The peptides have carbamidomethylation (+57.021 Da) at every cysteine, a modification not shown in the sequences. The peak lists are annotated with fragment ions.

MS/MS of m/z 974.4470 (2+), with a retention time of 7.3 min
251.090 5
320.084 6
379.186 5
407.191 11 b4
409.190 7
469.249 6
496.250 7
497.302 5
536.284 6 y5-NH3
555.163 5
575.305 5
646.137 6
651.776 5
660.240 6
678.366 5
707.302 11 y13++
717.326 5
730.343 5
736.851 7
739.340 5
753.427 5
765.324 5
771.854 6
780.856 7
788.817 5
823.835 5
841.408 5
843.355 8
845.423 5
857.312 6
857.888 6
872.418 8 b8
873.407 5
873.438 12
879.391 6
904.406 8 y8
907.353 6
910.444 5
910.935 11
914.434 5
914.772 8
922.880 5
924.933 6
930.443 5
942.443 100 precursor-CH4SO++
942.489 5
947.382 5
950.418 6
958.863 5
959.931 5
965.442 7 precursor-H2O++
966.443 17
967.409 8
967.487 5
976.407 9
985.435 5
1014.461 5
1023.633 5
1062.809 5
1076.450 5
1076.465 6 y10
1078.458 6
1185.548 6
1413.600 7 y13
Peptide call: SGVYKHEAGDM[Oxidation]M[Oxidation]GGHAIR
Match confidence: toss-up, 60%

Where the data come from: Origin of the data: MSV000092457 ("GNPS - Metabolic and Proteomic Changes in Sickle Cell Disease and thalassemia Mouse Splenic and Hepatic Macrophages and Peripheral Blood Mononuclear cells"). The specimen is from Mus musculus. Recorded for this sample: material: spleen macrophages; health: beta-thalassemia; genotype: Hbbth3/+ (heterozygous beta1/beta2 globin deletion). Protein cleavage by trypsin. The data come from timsTOF Pro 2.